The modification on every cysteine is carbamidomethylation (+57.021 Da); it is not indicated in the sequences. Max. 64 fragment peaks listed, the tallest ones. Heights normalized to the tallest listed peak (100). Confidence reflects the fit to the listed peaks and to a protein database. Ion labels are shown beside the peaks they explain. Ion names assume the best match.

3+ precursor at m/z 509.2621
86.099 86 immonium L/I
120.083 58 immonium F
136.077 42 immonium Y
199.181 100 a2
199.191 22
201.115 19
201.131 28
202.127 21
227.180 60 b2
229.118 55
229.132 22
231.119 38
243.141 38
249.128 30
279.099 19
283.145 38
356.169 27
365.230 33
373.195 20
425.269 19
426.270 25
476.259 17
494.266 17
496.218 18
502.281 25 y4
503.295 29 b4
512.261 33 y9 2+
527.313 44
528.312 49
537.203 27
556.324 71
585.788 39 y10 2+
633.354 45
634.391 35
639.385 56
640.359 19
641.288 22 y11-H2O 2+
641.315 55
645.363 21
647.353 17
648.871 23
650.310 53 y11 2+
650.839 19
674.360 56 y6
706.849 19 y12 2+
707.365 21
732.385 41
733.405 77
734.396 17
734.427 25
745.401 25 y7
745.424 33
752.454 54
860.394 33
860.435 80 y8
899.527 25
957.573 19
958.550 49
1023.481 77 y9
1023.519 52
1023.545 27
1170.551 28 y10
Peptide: LLEFYDATAHFAK
Confidence: very high, 99%
Precursor mass error: +2.1 ppm
Explained intensity: 36%
Bonds covered: 8 of 12
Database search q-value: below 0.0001
From protein: Conserved oligomeric Golgi complex subunit 7 (COG7, P83436)
Location: 314-326

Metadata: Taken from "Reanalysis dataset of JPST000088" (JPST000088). Organism of origin: Homo sapiens. The digest was prepared with trypsin. Acquired on TripleTOF 5600.